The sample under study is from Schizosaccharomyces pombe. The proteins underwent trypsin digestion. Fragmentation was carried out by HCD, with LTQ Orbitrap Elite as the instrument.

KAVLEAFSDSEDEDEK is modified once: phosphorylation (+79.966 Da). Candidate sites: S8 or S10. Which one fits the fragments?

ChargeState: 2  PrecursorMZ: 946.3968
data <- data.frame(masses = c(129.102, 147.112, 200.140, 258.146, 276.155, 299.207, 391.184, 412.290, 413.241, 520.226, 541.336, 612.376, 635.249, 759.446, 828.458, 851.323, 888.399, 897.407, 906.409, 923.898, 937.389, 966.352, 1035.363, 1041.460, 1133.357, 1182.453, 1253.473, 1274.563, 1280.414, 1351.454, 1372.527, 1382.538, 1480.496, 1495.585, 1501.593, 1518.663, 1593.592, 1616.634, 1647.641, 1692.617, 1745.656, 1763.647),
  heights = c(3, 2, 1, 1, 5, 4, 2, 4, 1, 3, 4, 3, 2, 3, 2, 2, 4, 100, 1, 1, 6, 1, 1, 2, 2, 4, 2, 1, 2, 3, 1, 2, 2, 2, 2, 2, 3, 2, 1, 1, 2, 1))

S8 is the site: KAVLEAFS[Phospho]DSEDEDEK. The signal assigned to y7+ at 851.323, y8+ at 966.352 and b9+ at 1041.460 is compatible with S8 and not with S10.

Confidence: 99%
Assignments: y1-H2O+ (129.102), y1+ (147.112), b2+ (200.140), y2-H2O+ (258.146), y2+ (276.155), b3+ (299.207), y3+ (391.184), b4+ (412.290), int(AVLE) (413.241), y4+ (520.226), b5+ (541.336), b6+ (612.376), y5+ (635.249), b7+ (759.446), b8-H3PO4+ (828.458), y7+ (851.323), precursor-H3PO4++ (897.407), precursor-H2O++ (937.389), y8+ (966.352), y9-H3PO4+ (1035.363), b9+ (1041.460), y9+ (1133.357), y10-H3PO4+ (1182.453), y11-H3PO4+ (1253.473), y10+ (1280.414), y11+ (1351.454), y12-H3PO4+ (1382.538), y12+ (1480.496), y13-H3PO4+ (1495.585), b13+ (1501.593), b14-H3PO4+ (1518.663), y13+ (1593.592), b14+ (1616.634), b15+ (1745.656)